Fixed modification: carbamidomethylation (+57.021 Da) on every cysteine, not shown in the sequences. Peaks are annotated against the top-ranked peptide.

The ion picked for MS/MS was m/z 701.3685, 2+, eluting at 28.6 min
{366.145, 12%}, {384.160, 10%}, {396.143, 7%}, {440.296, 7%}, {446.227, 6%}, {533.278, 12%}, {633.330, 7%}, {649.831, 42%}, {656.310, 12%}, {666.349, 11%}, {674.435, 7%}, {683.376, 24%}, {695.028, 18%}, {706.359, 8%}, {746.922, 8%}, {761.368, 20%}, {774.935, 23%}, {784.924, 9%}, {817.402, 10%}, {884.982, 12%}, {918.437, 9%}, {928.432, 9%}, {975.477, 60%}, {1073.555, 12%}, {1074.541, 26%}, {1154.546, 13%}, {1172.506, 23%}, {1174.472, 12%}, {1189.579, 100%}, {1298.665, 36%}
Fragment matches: y4 at 446.227 | y8 at 817.402 | y9 at 918.437 | y10 at 975.477 | y11 at 1074.541 | y12 at 1189.579
Best hit: VIDVGTNAVSDPSK
Confidence: 90%
Modified residues: none | Formula: C59H100N16O23 | Calculated monoisotopic mass: 1400.7147 Da | Mass error: +5.5 ppm | Matched intensity: 37% | Cleavages seen: 6 of 13 | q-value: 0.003 | Residues the ladder does not order: V1-I2, N7-S10, D11-K14

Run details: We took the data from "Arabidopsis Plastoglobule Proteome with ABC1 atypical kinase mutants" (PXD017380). The sample was taken from Arabidopsis thaliana. Experimental condition: strain: Col-0; time: 2.5 weeks growth; medium: soil, 16 hour photoperiod. enzyme=trypsin. Recorded on Q Exactive.